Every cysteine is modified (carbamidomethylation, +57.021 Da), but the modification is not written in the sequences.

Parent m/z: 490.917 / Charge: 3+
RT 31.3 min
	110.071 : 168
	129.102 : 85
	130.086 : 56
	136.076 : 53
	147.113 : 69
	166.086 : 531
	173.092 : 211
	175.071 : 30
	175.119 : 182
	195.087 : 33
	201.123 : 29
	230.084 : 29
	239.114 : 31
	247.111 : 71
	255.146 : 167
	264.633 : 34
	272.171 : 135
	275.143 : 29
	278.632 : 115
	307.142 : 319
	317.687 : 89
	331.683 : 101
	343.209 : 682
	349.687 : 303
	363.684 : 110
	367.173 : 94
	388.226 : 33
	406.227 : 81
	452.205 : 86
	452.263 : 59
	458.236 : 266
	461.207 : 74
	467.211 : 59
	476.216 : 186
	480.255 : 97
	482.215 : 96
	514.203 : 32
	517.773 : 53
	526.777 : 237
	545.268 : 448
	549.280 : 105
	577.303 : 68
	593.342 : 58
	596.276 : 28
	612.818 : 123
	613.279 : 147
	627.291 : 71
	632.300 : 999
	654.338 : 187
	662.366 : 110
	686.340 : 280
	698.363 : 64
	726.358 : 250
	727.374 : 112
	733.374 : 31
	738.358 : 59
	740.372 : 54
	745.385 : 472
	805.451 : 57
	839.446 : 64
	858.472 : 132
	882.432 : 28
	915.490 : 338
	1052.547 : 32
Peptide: VM[Oxidation]ATHGLLSSDAPR
P(correct): 99%
Molecular formula: C61H103N19O21S; Calculated mass: 1469.7297 Da; Explained intensity: 73%; Cleavages seen: 13 of 13; Protein: Phosphoribosyl pyrophosphate synthase-associated protein 2 (PRPSAP2, O60256)
Matched peaks:
175.119: y_1+
272.171: y_2+
343.209: y_3+
458.236: y_4+
545.268: y_5+
632.300: y_6+
745.385: y_7+
858.472: y_8+
915.490: y_9+
1052.547: y_10+
526.777: y_10++
577.303: y_11++
612.818: y_12++
686.340: y_13++
247.111: b_2+
278.632: b_5++
613.279: b_6+
307.142: b_6++
726.358: b_7+
363.684: b_7++
839.446: b_8+
255.146: y_2-NH3+
727.374: y_7-H2O+
517.773: y_10-H2O++
654.338: y_13-CH4SO++
549.280: b_6-CH4SO+
662.366: b_7-CH4SO+
698.363: a_7+
173.092: int AT
175.071: int SS
195.087: int HG
201.123: int LS
239.114: int TH
367.173: int ATHG
110.071: Imm-H

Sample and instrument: Taxonomy: Homo sapiens. For these spectra the fragmentation method was HCD.